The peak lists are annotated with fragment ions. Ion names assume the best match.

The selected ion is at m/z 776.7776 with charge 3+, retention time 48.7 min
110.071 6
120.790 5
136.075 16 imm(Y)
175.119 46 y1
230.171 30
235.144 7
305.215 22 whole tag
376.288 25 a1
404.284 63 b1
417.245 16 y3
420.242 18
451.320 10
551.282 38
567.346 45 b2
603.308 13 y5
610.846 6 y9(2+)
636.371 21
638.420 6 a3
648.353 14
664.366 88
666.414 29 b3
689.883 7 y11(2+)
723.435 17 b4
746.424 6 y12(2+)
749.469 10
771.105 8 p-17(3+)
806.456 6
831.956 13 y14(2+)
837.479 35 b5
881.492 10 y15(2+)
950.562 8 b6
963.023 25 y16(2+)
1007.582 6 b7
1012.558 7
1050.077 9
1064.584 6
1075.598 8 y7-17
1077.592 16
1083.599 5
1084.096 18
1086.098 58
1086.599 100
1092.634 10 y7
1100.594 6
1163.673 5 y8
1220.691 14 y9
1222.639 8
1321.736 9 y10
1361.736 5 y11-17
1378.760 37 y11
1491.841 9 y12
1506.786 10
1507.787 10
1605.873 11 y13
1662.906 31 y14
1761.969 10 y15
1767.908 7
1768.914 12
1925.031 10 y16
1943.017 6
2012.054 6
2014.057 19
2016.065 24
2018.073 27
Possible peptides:
1. (tmtpro)-VYVGNLGTGAGK(tmtpro)GELER | 99%
PTMs: a TMTpro tag on the N-terminus and a TMTpro tag on K12
Theoretical neutral mass: 2327.3094 Da
Error: +0.7 ppm
Explained intensity: 49%
Backbone bonds with an ion: 13 of 16
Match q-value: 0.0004
From protein: Serine/arginine-rich splicing factor 7 (SRSF7, Q16629)
Location: 13-29
Precursor neutral mass: 2327.311 Da
Residues the ladder does not order: G11-K12, G13-E14, L15-E16

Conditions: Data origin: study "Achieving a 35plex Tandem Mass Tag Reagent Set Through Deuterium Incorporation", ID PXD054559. The sample comes from Homo sapiens. Sample conditions: material: cells. Enzyme used for proteolysis: trypsin. MS2 fragmentation method: HCD.